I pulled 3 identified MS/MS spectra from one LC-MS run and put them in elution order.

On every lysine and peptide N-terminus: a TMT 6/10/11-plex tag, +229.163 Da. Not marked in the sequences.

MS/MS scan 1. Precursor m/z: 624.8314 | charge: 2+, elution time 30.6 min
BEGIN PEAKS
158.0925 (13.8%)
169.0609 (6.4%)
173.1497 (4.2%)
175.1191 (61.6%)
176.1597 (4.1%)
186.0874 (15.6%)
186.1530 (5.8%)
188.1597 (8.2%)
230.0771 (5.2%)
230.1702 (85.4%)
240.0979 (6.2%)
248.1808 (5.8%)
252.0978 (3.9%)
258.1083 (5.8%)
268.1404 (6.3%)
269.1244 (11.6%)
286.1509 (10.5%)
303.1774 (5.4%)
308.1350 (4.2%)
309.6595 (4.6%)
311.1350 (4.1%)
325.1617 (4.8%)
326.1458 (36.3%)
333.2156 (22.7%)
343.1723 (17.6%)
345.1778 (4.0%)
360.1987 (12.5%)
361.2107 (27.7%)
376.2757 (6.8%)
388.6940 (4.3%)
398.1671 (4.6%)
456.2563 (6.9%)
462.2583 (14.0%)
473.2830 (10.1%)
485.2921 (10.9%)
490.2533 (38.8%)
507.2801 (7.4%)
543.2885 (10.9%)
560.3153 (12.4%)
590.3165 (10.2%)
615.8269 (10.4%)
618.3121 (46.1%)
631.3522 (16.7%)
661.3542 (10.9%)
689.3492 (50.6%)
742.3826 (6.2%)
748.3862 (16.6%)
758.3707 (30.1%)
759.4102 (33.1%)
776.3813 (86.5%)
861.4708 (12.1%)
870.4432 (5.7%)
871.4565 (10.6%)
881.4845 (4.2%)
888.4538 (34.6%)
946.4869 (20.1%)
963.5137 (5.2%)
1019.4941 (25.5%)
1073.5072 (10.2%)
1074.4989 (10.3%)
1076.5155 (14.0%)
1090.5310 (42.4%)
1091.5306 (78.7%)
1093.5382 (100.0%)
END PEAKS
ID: MEQASIGQR
Assignment confidence: high, 99%
Elemental formula: C48[13C]4H90N15[15N]O17S
Matched intensity: 63%
Species: Drosophila melanogaster
Annotated peaks:
BEGIN PEAKS
158.0925 (13.8%) [y1-NH3]
169.0609 (6.4%) [n/a]
173.1497 (4.2%) [n/a]
175.1191 (61.6%) [y1]
176.1597 (4.1%) [n/a]
186.0874 (15.6%) [internal GQ]
186.1530 (5.8%) [n/a]
188.1597 (8.2%) [n/a]
230.0771 (5.2%) [n/a]
230.1702 (85.4%) [intact tag]
240.0979 (6.2%) [internal EQ-H2O]
248.1808 (5.8%) [n/a]
252.0978 (3.9%) [n/a]
258.1083 (5.8%) [internal EQ]
268.1404 (6.3%) [n/a]
269.1244 (11.6%) [n/a]
286.1509 (10.5%) [y2-NH3]
303.1774 (5.4%) [y2]
308.1350 (4.2%) [n/a]
309.6595 (4.6%) [n/a]
311.1350 (4.1%) [n/a]
325.1617 (4.8%) [n/a]
326.1458 (36.3%) [n/a]
333.2156 (22.7%) [a1]
343.1723 (17.6%) [y3-NH3]
345.1778 (4.0%) [n/a]
360.1987 (12.5%) [y3]
361.2107 (27.7%) [b1]
376.2757 (6.8%) [n/a]
388.6940 (4.3%) [n/a]
398.1671 (4.6%) [n/a]
456.2563 (6.9%) [y4-NH3]
462.2583 (14.0%) [a2]
473.2830 (10.1%) [y4]
485.2921 (10.9%) [n/a]
490.2533 (38.8%) [b2]
507.2801 (7.4%) [n/a]
543.2885 (10.9%) [y5-NH3]
560.3153 (12.4%) [y5]
590.3165 (10.2%) [a3]
615.8269 (10.4%) [parent-H2O^2+]
618.3121 (46.1%) [b3]
631.3522 (16.7%) [y6]
661.3542 (10.9%) [a4]
689.3492 (50.6%) [b4]
742.3826 (6.2%) [y7-NH3]
748.3862 (16.6%) [a5]
758.3707 (30.1%) [b5-H2O]
759.4102 (33.1%) [y7]
776.3813 (86.5%) [b5]
861.4708 (12.1%) [n/a]
870.4432 (5.7%) [y8-H2O]
871.4565 (10.6%) [b6-H2O]
881.4845 (4.2%) [n/a]
888.4538 (34.6%) [y8]
946.4869 (20.1%) [b7]
963.5137 (5.2%) [n/a]
1019.4941 (25.5%) [n/a]
1073.5072 (10.2%) [n/a]
1074.4989 (10.3%) [n/a]
1076.5155 (14.0%) [n/a]
1090.5310 (42.4%) [n/a]
1091.5306 (78.7%) [n/a]
1093.5382 (100.0%) [n/a]
END PEAKS

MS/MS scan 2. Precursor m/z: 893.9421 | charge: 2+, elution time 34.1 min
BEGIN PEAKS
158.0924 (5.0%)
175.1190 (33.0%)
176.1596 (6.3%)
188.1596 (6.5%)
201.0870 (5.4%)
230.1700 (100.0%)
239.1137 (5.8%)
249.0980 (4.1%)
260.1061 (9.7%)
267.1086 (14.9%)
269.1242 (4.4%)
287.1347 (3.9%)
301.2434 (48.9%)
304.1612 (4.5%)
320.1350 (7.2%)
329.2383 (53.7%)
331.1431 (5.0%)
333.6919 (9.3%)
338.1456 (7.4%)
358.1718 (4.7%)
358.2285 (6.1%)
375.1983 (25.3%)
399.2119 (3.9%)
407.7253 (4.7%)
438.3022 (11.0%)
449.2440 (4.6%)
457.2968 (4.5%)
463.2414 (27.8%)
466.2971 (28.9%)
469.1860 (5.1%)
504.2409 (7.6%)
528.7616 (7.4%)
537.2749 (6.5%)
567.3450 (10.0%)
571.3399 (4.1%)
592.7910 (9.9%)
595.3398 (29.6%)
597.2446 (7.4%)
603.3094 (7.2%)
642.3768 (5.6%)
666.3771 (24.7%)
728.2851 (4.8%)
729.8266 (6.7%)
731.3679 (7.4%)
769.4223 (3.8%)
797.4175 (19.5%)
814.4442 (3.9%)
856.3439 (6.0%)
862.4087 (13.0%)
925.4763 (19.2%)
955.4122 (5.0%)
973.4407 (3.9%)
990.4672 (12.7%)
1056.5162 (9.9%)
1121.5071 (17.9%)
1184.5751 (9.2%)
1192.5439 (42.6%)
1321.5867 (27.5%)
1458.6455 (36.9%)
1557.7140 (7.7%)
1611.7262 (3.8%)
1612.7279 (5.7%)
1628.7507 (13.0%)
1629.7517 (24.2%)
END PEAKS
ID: VHEAMQMQVEAER
Assignment confidence: high, 99%
Elemental formula: C71[13C]4H124N21[15N]O24S2
Matched intensity: 83%
Species: Drosophila melanogaster
Annotated peaks:
BEGIN PEAKS
158.0924 (5.0%) [y1-NH3]
175.1190 (33.0%) [y1]
176.1596 (6.3%) [n/a]
188.1596 (6.5%) [n/a]
201.0870 (5.4%) [internal EA]
230.1700 (100.0%) [intact tag]
239.1137 (5.8%) [internal HE-CO]
249.0980 (4.1%) [internal HE-H2O]
260.1061 (9.7%) [internal MQ]
267.1086 (14.9%) [internal HE]
269.1242 (4.4%) [n/a]
287.1347 (3.9%) [y2-NH3]
301.2434 (48.9%) [a1]
304.1612 (4.5%) [y2]
320.1350 (7.2%) [internal HEA-H2O]
329.2383 (53.7%) [b1]
331.1431 (5.0%) [internal AMQ]
333.6919 (9.3%) [n/a]
338.1456 (7.4%) [internal HEA]
358.1718 (4.7%) [y3-NH3]
358.2285 (6.1%) [n/a]
375.1983 (25.3%) [y3]
399.2119 (3.9%) [n/a]
407.7253 (4.7%) [n/a]
438.3022 (11.0%) [a2]
449.2440 (4.6%) [n/a]
457.2968 (4.5%) [n/a]
463.2414 (27.8%) [b6^2+]
466.2971 (28.9%) [b2]
469.1860 (5.1%) [internal HEAM]
504.2409 (7.6%) [y4]
528.7616 (7.4%) [b7^2+]
537.2749 (6.5%) [n/a]
567.3450 (10.0%) [a3]
571.3399 (4.1%) [n/a]
592.7910 (9.9%) [b8^2+]
595.3398 (29.6%) [b3]
597.2446 (7.4%) [n/a]
603.3094 (7.2%) [y5]
642.3768 (5.6%) [n/a]
666.3771 (24.7%) [b4]
728.2851 (4.8%) [n/a]
729.8266 (6.7%) [y12^2+]
731.3679 (7.4%) [y6]
769.4223 (3.8%) [a5]
797.4175 (19.5%) [b5]
814.4442 (3.9%) [n/a]
856.3439 (6.0%) [n/a]
862.4087 (13.0%) [y7]
925.4763 (19.2%) [b6]
955.4122 (5.0%) [n/a]
973.4407 (3.9%) [y8-NH3]
990.4672 (12.7%) [y8]
1056.5162 (9.9%) [b7]
1121.5071 (17.9%) [y9]
1184.5751 (9.2%) [b8]
1192.5439 (42.6%) [y10]
1321.5867 (27.5%) [y11]
1458.6455 (36.9%) [y12]
1557.7140 (7.7%) [n/a]
1611.7262 (3.8%) [n/a]
1612.7279 (5.7%) [n/a]
1628.7507 (13.0%) [n/a]
1629.7517 (24.2%) [n/a]
END PEAKS

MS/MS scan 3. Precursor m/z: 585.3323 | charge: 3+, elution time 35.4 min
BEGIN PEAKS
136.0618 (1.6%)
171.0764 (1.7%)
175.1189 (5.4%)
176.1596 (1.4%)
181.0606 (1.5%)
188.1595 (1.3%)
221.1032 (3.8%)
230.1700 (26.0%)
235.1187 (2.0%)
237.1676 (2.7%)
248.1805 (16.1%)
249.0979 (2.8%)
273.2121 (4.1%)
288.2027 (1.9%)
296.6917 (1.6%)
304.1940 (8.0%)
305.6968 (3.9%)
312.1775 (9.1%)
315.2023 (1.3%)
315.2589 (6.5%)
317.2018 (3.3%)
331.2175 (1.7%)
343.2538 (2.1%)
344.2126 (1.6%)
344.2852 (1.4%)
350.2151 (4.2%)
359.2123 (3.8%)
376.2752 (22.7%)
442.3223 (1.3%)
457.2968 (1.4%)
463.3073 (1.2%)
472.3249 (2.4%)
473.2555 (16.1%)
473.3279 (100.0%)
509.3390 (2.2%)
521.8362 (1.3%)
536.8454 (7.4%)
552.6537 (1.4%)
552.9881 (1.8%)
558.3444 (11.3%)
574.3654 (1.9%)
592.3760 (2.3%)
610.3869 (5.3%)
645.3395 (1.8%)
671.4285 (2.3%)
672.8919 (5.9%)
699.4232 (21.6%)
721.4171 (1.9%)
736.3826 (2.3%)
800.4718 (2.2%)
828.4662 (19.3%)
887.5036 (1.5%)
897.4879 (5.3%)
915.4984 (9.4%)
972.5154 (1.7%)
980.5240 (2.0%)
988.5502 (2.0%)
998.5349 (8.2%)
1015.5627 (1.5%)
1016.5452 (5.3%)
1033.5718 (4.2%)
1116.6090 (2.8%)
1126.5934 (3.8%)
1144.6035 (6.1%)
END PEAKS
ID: ENIIESTQHPK
Assignment confidence: high, 99%
Elemental formula: C71[13C]8H130N18[15N]2O24
Matched intensity: 70%
Species: Drosophila melanogaster
Annotated peaks:
BEGIN PEAKS
136.0618 (1.6%) [n/a]
171.0764 (1.7%) [n/a]
175.1189 (5.4%) [n/a]
176.1596 (1.4%) [n/a]
181.0606 (1.5%) [n/a]
188.1595 (1.3%) [n/a]
221.1032 (3.8%) [n/a]
230.1700 (26.0%) [intact tag]
235.1187 (2.0%) [internal HP]
237.1676 (2.7%) [y2^2+]
248.1805 (16.1%) [n/a]
249.0979 (2.8%) [n/a]
273.2121 (4.1%) [n/a]
288.2027 (1.9%) [n/a]
296.6917 (1.6%) [n/a]
304.1940 (8.0%) [n/a]
305.6968 (3.9%) [y3^2+]
312.1775 (9.1%) [n/a]
315.2023 (1.3%) [n/a]
315.2589 (6.5%) [n/a]
317.2018 (3.3%) [n/a]
331.2175 (1.7%) [a1]
343.2538 (2.1%) [n/a]
344.2126 (1.6%) [n/a]
344.2852 (1.4%) [n/a]
350.2151 (4.2%) [n/a]
359.2123 (3.8%) [b1]
376.2752 (22.7%) [y1]
442.3223 (1.3%) [n/a]
457.2968 (1.4%) [n/a]
463.3073 (1.2%) [n/a]
472.3249 (2.4%) [n/a]
473.2555 (16.1%) [b2]
473.3279 (100.0%) [y2]
509.3390 (2.2%) [n/a]
521.8362 (1.3%) [n/a]
536.8454 (7.4%) [n/a]
552.6537 (1.4%) [n/a]
552.9881 (1.8%) [n/a]
558.3444 (11.3%) [a3]
574.3654 (1.9%) [n/a]
592.3760 (2.3%) [y3-H2O]
610.3869 (5.3%) [y3]
645.3395 (1.8%) [n/a]
671.4285 (2.3%) [a4]
672.8919 (5.9%) [n/a]
699.4232 (21.6%) [b4]
721.4171 (1.9%) [y4-NH3]
736.3826 (2.3%) [n/a]
800.4718 (2.2%) [a5]
828.4662 (19.3%) [b5]
887.5036 (1.5%) [a6]
897.4879 (5.3%) [b6-H2O]
915.4984 (9.4%) [b6]
972.5154 (1.7%) [n/a]
980.5240 (2.0%) [n/a]
988.5502 (2.0%) [a7]
998.5349 (8.2%) [b7-H2O]
1015.5627 (1.5%) [n/a]
1016.5452 (5.3%) [b7]
1033.5718 (4.2%) [n/a]
1116.6090 (2.8%) [a8]
1126.5934 (3.8%) [b8-H2O]
1144.6035 (6.1%) [b8]
END PEAKS

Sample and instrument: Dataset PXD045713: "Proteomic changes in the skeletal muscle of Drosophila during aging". Species sampled: Drosophila melanogaster. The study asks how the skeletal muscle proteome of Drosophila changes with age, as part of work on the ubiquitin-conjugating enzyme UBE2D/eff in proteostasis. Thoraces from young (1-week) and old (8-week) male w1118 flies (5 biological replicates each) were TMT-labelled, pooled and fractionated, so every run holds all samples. Recorded for this sample: run type: fraction series; strain: w1118; material: thorax (skeletal muscle), male; mixed conditions: age 1 week and 8 weeks; fraction: 11. Enzymatic digestion was performed using trypsin. Fragmentation by HCD; spectra measured on Orbitrap Fusion.